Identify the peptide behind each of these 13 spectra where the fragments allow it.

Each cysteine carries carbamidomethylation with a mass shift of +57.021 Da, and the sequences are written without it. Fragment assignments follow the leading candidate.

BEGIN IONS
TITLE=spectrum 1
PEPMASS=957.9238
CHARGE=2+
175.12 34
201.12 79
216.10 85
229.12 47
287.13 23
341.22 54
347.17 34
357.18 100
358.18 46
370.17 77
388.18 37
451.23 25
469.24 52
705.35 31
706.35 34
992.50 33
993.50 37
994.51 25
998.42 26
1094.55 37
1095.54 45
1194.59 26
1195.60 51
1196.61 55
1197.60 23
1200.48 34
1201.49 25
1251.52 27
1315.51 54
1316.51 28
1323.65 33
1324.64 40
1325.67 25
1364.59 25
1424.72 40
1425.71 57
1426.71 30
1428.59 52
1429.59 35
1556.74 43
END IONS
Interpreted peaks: no assignments
Top hit: no reliable match
Measured neutral mass: 1913.833 Da

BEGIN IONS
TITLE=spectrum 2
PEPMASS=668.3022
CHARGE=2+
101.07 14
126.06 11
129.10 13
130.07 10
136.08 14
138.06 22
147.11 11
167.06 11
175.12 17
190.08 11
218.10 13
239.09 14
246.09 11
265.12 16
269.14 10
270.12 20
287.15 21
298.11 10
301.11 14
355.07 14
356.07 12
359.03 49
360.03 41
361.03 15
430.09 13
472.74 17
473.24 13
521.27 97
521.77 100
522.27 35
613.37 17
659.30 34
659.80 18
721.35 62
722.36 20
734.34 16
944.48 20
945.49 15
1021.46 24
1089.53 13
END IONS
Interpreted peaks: 175.12 -> y1 +R, 246.09 -> y2 +A, 359.03 -> y3 +L, 430.09 -> y4 +A, 521.27 -> b4, 1089.53 -> y9-H2O, 659.30 -> prec-H2O^2+, 136.08 -> immonium Y
Top hit: EVEYFT[Phospho]GALAR
Est. probability: 55%
Close rivals: EVEY[Phospho]FTGALAR, probability 40%
Too few site-determining ions to place the modification firmly.
Species: Homo sapiens | Measured neutral mass: 1334.590 Da

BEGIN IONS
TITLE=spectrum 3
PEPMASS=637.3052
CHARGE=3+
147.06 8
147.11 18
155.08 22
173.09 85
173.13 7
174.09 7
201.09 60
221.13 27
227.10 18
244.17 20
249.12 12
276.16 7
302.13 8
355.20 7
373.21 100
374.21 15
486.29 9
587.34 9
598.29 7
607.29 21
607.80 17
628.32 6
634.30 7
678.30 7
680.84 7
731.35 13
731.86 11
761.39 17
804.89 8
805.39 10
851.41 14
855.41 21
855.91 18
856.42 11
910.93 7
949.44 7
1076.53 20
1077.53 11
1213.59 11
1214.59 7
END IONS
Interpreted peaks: 147.11 -> y1 +K, 804.89 -> y14^2+, 855.41 -> y15^2+ +T, 201.09 -> b2 +TV, 302.13 -> b3 +T, 486.29 -> b5 +PS, 1213.59 -> y10-NH3, 173.09 -> a2, 1214.59 -> y10-NH3 isotope
Top hit: TVTPSGHSTERSS[Phospho]DLKK
Est. probability: 25%
Close rivals: TVTPSGHSTERS[Phospho]SDLKK, probability 20%; TVTPSGHS[Phospho]TERSSDLKK, probability 15%; TVTPS[Phospho]GHSTERSSDLKK, probability 10%; other, probability 30%
Too few site-determining ions to place the modification firmly.
Measured neutral mass: 1908.894 Da

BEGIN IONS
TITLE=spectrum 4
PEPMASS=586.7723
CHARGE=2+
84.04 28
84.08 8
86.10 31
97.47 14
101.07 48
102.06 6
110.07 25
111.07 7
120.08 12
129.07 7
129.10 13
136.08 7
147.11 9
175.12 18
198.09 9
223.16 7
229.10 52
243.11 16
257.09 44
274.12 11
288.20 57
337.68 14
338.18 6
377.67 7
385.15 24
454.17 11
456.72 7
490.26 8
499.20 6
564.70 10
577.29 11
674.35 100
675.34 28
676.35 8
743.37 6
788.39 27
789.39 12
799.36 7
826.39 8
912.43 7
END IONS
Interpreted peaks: no assignments
Top hit: no reliable match
Measured neutral mass: 1171.530 Da

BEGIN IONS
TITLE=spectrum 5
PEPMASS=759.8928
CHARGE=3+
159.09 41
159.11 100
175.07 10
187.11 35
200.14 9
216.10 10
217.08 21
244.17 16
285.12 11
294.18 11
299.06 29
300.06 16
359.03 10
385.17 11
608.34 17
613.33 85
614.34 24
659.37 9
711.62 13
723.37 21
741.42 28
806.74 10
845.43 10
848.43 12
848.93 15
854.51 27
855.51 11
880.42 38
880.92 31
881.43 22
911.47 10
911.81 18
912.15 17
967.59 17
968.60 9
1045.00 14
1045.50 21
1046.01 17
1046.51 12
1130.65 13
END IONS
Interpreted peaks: no assignments
Top hit: no confident match
Measured neutral mass: 2276.657 Da

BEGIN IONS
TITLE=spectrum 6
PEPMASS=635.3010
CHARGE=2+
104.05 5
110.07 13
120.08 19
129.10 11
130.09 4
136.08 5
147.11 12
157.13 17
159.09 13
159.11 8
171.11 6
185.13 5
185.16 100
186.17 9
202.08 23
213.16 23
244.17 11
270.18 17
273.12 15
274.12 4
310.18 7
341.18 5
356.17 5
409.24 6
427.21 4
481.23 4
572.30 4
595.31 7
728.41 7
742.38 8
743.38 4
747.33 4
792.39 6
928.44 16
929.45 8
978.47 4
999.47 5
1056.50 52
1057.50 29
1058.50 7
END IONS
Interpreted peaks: no assignments
Top hit: no peptide assigned
Measured neutral mass: 1268.587 Da

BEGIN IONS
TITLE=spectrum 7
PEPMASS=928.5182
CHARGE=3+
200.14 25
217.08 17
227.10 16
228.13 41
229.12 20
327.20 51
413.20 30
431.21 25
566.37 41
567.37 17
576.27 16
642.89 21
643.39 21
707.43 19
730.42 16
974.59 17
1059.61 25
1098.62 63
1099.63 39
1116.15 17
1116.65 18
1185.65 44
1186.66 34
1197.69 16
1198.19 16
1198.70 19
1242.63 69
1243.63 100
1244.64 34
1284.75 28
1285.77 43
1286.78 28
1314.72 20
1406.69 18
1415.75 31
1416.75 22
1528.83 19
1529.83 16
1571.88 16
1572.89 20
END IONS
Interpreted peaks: no assignments
Top hit: not identified
Measured neutral mass: 2782.533 Da

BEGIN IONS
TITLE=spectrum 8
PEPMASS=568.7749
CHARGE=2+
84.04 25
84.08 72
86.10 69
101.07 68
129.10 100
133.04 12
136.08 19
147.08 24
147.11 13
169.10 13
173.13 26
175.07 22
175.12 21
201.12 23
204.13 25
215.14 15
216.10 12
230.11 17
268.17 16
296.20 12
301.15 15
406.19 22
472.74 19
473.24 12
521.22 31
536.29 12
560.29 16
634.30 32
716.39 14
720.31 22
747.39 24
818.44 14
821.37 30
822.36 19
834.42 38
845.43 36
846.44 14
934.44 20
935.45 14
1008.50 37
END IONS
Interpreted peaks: no assignments
Top hit: none found
Measured neutral mass: 1135.535 Da

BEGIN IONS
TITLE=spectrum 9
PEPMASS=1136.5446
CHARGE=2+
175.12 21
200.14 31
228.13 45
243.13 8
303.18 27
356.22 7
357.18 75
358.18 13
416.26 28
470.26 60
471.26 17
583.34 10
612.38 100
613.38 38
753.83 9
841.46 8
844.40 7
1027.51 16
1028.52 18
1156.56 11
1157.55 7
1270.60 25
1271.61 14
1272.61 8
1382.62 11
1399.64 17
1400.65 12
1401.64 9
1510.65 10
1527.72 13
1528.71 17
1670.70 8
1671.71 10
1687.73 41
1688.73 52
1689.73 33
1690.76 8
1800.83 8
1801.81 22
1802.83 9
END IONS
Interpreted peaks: no assignments
Top hit: none found
Measured neutral mass: 2271.075 Da

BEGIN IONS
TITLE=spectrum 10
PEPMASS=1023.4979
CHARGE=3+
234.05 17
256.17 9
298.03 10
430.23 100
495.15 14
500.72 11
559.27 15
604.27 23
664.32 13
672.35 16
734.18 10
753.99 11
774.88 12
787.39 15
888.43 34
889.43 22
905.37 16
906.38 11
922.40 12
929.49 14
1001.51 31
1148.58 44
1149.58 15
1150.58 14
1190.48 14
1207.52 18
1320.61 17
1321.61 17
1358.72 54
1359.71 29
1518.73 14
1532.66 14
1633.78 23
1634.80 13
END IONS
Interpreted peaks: no assignments
Top hit: unknown
Measured neutral mass: 3067.472 Da

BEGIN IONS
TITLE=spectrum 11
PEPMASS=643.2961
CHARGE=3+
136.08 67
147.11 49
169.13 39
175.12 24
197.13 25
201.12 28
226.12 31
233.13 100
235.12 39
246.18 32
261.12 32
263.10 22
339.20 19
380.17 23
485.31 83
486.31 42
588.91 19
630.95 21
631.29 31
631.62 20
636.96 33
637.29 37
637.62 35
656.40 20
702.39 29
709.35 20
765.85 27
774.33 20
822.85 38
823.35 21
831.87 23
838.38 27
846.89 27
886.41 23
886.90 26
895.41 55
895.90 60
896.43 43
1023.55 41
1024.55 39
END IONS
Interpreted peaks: no assignments
Top hit: unassigned
Measured neutral mass: 1926.866 Da

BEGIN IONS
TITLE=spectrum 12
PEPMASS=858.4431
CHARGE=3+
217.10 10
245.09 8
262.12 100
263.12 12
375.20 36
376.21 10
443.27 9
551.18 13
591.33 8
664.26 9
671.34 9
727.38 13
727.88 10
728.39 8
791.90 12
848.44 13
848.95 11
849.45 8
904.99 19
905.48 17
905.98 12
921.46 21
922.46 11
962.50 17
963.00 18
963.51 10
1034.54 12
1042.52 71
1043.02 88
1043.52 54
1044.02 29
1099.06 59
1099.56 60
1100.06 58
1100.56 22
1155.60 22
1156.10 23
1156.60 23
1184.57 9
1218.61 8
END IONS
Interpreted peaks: no assignments
Top hit: no reliable match
Measured neutral mass: 2572.307 Da

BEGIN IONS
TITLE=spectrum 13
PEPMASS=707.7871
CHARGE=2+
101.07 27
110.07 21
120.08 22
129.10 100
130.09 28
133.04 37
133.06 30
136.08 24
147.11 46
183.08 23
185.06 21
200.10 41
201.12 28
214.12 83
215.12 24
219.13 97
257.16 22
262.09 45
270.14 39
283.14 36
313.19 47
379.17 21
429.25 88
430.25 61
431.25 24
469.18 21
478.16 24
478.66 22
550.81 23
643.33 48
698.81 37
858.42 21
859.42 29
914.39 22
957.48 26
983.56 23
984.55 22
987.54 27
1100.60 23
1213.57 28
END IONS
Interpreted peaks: 147.11 -> y1 +K, 257.16 -> b3 +KGA, 858.42 -> b8, 987.54 -> b9 +E, 129.10 -> y1-H2O, 101.07 -> a1, 698.81 -> prec-H2O^2+
Top hit: KGASSAY[Phospho]LENS[Phospho]K
Est. probability: 95%
Molecular formula: C53H89N15O26P2 | Matched intensity: 20% | Species: Homo sapiens | Measured neutral mass: 1413.560 Da | Residues whose order the peaks leave open: K1-A3, S4-L8, N10-S11

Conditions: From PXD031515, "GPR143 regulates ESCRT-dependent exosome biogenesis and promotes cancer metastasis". The origin of the sample is Homo sapiens. Instrument: Q Exactive. MS2 resolution: low (0.5 m/z tolerance).